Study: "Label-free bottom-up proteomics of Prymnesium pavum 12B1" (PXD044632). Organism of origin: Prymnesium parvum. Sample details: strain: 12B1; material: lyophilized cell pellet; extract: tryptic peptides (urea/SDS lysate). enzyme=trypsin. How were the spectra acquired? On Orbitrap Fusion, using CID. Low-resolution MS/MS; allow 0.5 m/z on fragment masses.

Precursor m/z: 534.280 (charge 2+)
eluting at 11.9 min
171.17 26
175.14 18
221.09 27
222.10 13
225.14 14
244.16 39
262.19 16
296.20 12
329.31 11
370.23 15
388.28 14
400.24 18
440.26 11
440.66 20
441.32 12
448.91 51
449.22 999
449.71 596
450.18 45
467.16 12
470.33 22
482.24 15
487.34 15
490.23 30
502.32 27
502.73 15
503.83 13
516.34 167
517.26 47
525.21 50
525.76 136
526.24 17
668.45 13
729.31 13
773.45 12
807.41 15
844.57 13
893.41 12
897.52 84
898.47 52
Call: AVPAQNSPQR
Chance of being right: 0.99
PTMs: none
Elemental formula: C44H74N16O15
Calculated monoisotopic mass: 1066.5520 Da
Share of listed intensity explained: 31%
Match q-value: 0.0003
From protein: Uncharacterized protein (AB1Y20_012707, A0AB34ILC9)
Protein positions: 63-72
Neutral mass: 1066.545 Da
Matched peaks: 487.34 = y4 | 897.52 = y8 | 449.71 = y8++ | 171.17 = b2 | 470.33 = y4-NH3 | 525.21 = precursor-H2O++ | 898.47 = y8 iso1